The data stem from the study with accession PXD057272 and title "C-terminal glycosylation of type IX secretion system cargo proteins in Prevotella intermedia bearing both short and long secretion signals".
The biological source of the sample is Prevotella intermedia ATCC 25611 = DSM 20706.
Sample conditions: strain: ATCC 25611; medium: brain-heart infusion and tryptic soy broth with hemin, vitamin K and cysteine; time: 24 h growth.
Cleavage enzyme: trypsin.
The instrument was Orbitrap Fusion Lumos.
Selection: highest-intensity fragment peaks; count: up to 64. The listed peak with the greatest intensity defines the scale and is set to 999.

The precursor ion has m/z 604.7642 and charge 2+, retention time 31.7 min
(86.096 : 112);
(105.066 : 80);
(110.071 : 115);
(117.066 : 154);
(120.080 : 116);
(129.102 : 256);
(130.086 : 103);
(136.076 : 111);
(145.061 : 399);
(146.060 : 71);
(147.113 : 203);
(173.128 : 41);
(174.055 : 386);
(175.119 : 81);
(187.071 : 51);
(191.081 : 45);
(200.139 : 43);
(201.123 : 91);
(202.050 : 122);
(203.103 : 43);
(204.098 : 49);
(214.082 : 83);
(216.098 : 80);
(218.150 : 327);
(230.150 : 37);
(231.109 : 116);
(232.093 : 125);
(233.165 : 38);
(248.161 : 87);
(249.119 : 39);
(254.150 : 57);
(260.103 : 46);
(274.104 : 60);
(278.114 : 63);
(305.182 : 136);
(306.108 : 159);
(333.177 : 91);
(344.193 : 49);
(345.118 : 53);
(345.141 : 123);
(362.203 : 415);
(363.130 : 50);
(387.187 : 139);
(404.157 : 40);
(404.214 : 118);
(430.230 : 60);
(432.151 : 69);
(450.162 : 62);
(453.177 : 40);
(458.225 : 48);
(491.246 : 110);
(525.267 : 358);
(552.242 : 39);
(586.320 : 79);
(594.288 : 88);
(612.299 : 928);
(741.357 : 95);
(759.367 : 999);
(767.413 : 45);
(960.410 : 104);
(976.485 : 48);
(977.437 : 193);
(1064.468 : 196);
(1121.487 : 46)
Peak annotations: a2 at 117.066, imm F at 120.080, y1-H2O at 129.102, y1-NH3 at 130.086, imm Y at 136.076, b2 at 145.061, y1 at 147.113, a3 at 204.098, b3-H2O at 214.082, internal-GGT at 216.098, y2-H2O at 230.150, b3 at 232.093, y2 at 248.161, internal-YGG at 278.114, y3 at 305.182, internal-SW[Dioxidation] at 306.108, y4-H2O at 344.193, internal-GSW[Dioxidation]-H2O at 345.118, y4 at 362.203, internal-GSW[Dioxidation] at 363.130, b4-H2O at 432.151, b4 at 450.162, internal-SW[Dioxidation]F at 453.177, y5 at 525.267, y10-H2O++ at 552.242, y6-H2O at 594.288, y6 at 612.299, y7-H2O at 741.357, y7 at 759.367, y8-NH3 at 960.410, y8 at 977.437, y9 at 1064.468, y10 at 1121.487
First choice: SGSW[Dioxidation]FSYGGTK - strong
Modified residues: dioxidation on W4
Error: -0.6 ppm
Bonds covered: 10 of 10
Protein: Protein RecA (recA, A0A1P8JJU7)
Residues: 294-304